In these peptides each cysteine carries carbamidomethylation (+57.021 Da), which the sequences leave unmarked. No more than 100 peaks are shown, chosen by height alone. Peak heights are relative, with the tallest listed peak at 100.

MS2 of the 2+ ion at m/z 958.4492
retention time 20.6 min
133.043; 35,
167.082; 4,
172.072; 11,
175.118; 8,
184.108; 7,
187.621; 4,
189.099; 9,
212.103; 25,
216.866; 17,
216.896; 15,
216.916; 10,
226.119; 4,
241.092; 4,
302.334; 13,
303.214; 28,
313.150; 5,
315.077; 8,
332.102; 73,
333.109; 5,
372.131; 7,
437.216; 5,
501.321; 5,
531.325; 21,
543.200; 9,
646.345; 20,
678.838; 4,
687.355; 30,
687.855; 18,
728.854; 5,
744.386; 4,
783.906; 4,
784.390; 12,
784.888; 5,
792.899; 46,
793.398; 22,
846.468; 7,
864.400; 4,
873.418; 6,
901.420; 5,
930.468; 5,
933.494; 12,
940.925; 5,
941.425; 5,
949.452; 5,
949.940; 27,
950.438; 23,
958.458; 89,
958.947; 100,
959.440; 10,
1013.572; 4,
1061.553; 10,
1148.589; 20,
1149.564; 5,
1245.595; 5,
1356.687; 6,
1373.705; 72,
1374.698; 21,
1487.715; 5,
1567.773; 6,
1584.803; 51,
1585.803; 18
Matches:
1. NGCPNPQSQSSIDLDRK: 99%
Modified residues: only the fixed ones | Formula: C76H126N26O30S | Calculated mass: 1914.8854 Da | Precursor error: -0.8 ppm | Share of listed intensity explained: 68%
Annotated peaks: 133.043 imm(C(cam)), 172.072 b2, 184.108 int PN-CO, 212.103 int PN, 226.119 int PQ, 303.214 y2, 313.150 int PQS, 315.077 b3-NH3, 332.102 b3, 333.109 b3 isotope, 372.131 int CPN, 437.216 int PNPQ, 531.325 y4, 543.200 b5, 646.345 y5, 678.838 y12-NH3(2+), 687.355 y12(2+), 687.855 y12(2+) isotope, 744.386 y13(2+), 783.906 y14-H2O(2+), 784.390 y14-NH3(2+), 784.888 y14-NH3(2+) isotope, 792.899 y14(2+), 793.398 y14(2+) isotope, 846.468 y7, 864.400 y15-NH3(2+), 901.420 y16(2+), 933.494 y8, 949.452 prec-H2O(2+), 949.940 prec-NH3(2+), 950.438 prec-NH3(2+) isotope, 1061.553 y9, 1148.589 y10, 1356.687 y12-NH3, 1373.705 y12, 1374.698 y12 isotope, 1567.773 y14-NH3, 1584.803 y14, 1585.803 y14 isotope

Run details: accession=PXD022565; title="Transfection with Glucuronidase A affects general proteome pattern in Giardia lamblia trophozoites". The sample is from Giardia duodenalis assemblage B. Digestion of the proteins employed trypsin. Instrument = Q Exactive HF; fragmentation = HCD.